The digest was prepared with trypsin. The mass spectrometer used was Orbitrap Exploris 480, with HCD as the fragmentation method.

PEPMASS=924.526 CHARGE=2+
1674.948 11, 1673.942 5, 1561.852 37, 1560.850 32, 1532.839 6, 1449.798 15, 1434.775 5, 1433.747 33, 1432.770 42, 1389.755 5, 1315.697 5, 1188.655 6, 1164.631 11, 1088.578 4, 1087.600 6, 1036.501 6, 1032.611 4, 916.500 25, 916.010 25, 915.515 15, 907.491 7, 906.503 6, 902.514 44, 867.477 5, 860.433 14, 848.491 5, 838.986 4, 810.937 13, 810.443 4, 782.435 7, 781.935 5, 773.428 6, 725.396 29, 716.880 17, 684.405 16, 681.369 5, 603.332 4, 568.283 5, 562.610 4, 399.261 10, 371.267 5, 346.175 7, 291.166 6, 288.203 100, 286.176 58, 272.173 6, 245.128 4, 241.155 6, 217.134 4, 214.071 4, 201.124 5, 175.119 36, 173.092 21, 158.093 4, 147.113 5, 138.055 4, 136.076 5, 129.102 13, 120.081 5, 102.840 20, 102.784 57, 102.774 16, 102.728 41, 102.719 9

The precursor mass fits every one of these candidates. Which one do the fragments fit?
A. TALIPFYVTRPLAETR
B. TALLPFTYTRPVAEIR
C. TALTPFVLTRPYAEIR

(B)
A count of matched b and y ions gives 9 for A, 14 for B and 7 for C.

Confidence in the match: firm, 99%
Assigned peaks: y1 +R (175.119), y2 +I (288.203), y6 (684.405), y10^2 (603.332), y12 +PF (1449.798), y12^2 (725.396), y13^2 +L (781.935), b2 +TA (173.092), b3 +L (286.176), b4 +L (399.261), b8 (907.491), b10 +TR (1164.631), b14 (1560.850), b15 +I (1673.942), y1-NH3 (158.093), y9-NH3 (1087.600), y12-NH3 (1432.770), y12-NH3^2 (716.880), y13-NH3^2 (773.428), a4 (371.267), parent-H2O^2 (915.515), parent-NH3^2 (916.010), int PF-CO (217.134), int PF (245.128), int PFT (346.175), F immonium (120.081), Y immonium (136.076), y13^2 M+1 (782.435), b14 M+1 (1561.852)